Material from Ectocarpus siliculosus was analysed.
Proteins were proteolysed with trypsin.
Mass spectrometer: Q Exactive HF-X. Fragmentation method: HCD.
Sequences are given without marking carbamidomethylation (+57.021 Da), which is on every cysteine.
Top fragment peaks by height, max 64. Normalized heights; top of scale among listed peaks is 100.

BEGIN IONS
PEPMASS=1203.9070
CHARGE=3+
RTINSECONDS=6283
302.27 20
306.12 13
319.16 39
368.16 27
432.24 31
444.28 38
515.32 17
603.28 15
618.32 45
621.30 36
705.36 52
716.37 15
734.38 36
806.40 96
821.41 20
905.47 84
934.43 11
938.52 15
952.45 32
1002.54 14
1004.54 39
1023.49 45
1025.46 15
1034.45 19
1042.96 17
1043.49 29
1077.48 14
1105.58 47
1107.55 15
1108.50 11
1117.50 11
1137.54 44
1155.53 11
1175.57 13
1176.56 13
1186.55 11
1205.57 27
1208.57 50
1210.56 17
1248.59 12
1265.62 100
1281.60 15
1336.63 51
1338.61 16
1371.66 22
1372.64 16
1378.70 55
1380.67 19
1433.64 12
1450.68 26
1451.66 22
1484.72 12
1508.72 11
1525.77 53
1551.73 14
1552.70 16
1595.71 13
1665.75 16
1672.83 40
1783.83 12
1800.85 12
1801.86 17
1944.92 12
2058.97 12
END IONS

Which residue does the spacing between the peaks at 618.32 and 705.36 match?
That is a gap of 87.04, so it matches serine (S) (residue mass 87.03).

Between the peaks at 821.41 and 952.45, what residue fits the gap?
Gap of 131.04 observed, consistent with residue mass 131.04 for methionine (M).

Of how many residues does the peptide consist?
Number of residues: 34.

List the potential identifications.
HTEPGVLSMANAGANTNGSQFFLCTVVTSWLDGK
Reliability: 99%

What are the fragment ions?
y3	319.16
b3	368.16
y4	432.24
b6-18	603.28
y5	618.32
b6	621.30
y6	705.36
b7-18	716.37
b7	734.38
y7	806.40
b8	821.41
y8	905.47
b9	952.45
y9	1004.54
b10	1023.49
b21-17^2	1034.45
b21^2	1042.96
y10	1105.58
b11	1137.54
b12	1208.57
b13-17	1248.59
b14	1336.63
y12	1378.70
b15-17	1433.64
b15	1450.68
y13-17	1508.72
y13	1525.77
b16	1551.73
b17	1665.75
y14	1672.83
y18	2058.97

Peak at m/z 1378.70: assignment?
The signal at m/z 1378.70 is annotated y12: the last 12 residues (LCTVVTSWLDGK), charge 1+.

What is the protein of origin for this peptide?
Peptidyl-prolyl cis-trans isomerase (Esi_0014_0052, D8LET8), residues 99 to 132.

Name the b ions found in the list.
b3, b6, b7, b8, b9, b10, b11, b12, b14, b15, b16, b17 and b21.